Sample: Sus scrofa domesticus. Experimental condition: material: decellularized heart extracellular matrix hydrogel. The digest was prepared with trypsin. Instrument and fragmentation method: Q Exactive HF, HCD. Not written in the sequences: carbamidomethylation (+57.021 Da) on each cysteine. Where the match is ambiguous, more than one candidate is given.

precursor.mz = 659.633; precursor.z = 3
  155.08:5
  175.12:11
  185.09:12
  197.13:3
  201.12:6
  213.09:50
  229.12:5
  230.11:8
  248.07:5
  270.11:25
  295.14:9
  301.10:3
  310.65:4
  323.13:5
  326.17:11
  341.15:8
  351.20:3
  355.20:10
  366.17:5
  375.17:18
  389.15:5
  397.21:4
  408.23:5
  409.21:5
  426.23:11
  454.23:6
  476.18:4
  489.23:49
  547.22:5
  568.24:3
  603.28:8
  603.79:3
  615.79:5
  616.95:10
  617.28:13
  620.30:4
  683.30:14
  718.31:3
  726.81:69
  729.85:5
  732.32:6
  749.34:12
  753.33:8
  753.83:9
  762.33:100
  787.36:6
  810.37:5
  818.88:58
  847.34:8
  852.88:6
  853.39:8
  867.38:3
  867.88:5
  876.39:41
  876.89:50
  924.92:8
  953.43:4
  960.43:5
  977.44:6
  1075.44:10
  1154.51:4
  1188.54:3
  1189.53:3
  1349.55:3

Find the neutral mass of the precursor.
The neutral mass is 1975.877 Da, from (m/z − 1.00728) × 3.

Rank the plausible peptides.
AGPDLASCLDIDECRER
Confidence: confident, 99%
Could also be: none in contention

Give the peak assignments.
y1	175.12
y4	620.30
y4 2+	310.65
y5	749.34
y5 2+	375.17
y7	977.44
y7 2+	489.23
y9 2+	603.28
y10 2+	683.30
y11 2+	726.81
y12 2+	762.33
y13 2+	818.88
y14 2+	876.39
y15 2+	924.92
y15 3+	616.95
y16 2+	953.43
b4	341.15
b5	454.23
y6-NH3	847.34
y7-NH3	960.43
y8-NH3	1075.44
y9-NH3	1188.54
y12-H2O 2+	753.33
y12-NH3 2+	753.83
y13-NH3 2+	810.37
y14-H2O 2+	867.38
y14-NH3 2+	867.88
b4-H2O	323.13
a5	426.23
GP internal	155.08
PD-CO internal	185.09
DL-CO internal	201.12
PD internal	213.09
DL internal	229.12
SC internal	248.07
GPD internal	270.11
PDL internal	326.17
CLD internal	389.15
PDLA internal	397.21
SCLD internal	476.18
y15 3+ isotope	617.28
y14 2+ isotope	876.89
y9-NH3 isotope	1189.53